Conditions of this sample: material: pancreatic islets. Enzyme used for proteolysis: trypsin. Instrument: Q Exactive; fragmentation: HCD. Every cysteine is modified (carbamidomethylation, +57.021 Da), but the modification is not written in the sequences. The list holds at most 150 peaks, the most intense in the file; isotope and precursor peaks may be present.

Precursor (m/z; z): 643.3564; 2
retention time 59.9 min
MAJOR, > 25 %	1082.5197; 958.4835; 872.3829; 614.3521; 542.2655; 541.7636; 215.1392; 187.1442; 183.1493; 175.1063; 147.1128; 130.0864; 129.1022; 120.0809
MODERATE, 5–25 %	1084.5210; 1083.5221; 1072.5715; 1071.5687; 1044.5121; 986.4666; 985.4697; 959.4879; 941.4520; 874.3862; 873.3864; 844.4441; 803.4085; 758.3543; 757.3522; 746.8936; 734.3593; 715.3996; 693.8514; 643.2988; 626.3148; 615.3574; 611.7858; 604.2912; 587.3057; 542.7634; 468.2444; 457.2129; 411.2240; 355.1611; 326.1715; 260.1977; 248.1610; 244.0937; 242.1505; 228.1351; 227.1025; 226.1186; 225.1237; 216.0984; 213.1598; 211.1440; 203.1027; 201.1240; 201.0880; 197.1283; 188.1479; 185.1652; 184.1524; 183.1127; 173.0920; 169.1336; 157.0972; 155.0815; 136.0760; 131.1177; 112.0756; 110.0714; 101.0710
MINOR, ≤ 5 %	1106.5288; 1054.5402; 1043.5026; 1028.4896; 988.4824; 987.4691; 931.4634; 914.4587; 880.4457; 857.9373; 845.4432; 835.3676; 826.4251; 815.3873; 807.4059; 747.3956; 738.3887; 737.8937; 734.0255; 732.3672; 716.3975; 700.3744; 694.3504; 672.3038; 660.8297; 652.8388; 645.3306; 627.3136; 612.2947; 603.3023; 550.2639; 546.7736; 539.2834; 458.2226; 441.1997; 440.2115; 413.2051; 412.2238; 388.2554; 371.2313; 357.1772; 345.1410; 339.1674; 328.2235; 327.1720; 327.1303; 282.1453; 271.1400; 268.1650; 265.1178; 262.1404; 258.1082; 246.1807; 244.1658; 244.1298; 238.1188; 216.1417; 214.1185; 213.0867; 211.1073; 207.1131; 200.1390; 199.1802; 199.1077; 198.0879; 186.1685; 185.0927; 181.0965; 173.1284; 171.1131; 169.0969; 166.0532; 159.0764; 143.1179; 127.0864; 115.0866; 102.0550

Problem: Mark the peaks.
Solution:
y1 +K	147.1128
y2 +I	260.1977
y3 +Q	388.2554
y5 +PE	614.3521
y6 +T	715.3996
y7 +E	844.4441
y8 +N	958.4835
y9 +L	1071.5687
b2 +TL	215.1392
b3 +L	328.2235
y1-H2O	129.1022
y1-NH3	130.0864
y3-NH3	371.2313
y7-H2O	826.4251
y8-NH3	941.4520
y9-NH3	1054.5402
b2-H2O	197.1283
b8-H2O	880.4457
a2	187.1442
internal NET-H2O	327.1303
internal LNE-H2O	339.1674
internal NET	345.1410
internal PEQ	355.1611
internal LNE	357.1772
internal LNET	458.2226
internal PEQI	468.2444
Q immonium	101.0710
E immonium	102.0550
a2 isotope	188.1479
b2 isotope	216.1417
y5 isotope	615.3574
y6 isotope	716.3975
y7 isotope	845.4432
y8 isotope	959.4879
y9 isotope	1072.5715

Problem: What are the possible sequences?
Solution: TLLNETPEQIK
Chance of being right: 99%

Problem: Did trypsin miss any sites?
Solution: Missed cleavages: none.